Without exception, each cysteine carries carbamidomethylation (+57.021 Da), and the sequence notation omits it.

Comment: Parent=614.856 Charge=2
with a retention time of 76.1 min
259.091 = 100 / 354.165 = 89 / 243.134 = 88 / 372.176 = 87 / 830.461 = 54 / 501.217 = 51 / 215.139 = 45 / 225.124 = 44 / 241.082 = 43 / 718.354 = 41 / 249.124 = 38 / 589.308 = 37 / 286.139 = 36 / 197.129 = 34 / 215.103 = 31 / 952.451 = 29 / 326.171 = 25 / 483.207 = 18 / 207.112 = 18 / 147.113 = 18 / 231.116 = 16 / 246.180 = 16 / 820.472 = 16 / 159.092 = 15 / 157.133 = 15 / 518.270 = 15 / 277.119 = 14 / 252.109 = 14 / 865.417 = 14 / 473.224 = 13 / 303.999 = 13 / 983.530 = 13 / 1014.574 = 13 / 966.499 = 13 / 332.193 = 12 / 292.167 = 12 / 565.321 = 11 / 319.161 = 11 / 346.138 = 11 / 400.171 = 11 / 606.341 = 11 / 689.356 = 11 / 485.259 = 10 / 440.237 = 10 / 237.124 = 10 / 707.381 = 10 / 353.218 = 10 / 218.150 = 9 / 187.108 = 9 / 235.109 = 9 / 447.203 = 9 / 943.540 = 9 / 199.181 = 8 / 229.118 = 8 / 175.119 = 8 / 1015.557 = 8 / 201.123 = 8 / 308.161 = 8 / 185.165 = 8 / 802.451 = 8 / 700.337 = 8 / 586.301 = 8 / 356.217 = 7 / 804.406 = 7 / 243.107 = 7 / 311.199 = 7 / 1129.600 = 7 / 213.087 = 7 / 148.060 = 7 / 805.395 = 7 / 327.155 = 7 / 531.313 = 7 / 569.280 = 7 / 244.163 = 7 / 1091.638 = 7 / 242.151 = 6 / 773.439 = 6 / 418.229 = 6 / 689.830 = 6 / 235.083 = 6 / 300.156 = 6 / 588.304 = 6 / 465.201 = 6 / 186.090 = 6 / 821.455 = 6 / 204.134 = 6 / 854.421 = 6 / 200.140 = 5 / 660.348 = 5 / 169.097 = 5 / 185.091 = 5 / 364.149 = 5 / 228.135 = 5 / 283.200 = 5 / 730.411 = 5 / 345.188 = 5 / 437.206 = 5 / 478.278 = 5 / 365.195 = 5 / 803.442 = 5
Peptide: HNLLQTLYKV
Probability: 0.90
Could also be: none close
Modified residues: none
Molecular formula: C57H93N15O15
Share of listed intensity explained: 10%
Bond coverage: 8 of 9
Protein match: Ran GTPase-activating protein 1 (RANGAP1, A0A3Q1NF03)
Protein positions: 608-617
Taxon: Bos taurus
Neutral mass: 1227.697 Da
Residues whose order the peaks leave open: K9-V10
Peaks accounted for: 235.083 [b2-17] | 246.180 [y2] | 252.109 [b2] | 345.188 [b6-18^2] | 365.195 [b3] | 478.278 [b4] | 589.308 [b5-17] | 606.341 [b5] | 707.381 [b6] | 802.451 [b7-18] | 803.442 [b7-17] | 820.472 [b7] | 966.499 [b8-17] | 983.530 [b8] | 1091.638 [y9]
Likely also present: VDAIGLEIVDGK (2+, m/z 614.84): 147.113 [y1] | 204.134 [y2] | 215.103 [b2] | 286.139 [b3] | 319.161 [y3] | 418.229 [y4] | 531.313 [y5] | 773.439 [y7] | 830.461 [y8] | 943.540 [y9]

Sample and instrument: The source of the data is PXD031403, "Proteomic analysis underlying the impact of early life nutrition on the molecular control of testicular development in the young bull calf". The biological source of the sample is Bos taurus. Conditions of this sample: material: testes parenchyma. Protease for the digest: trypsin. Peptides were fragmented with HCD and the spectra were recorded on Q Exactive.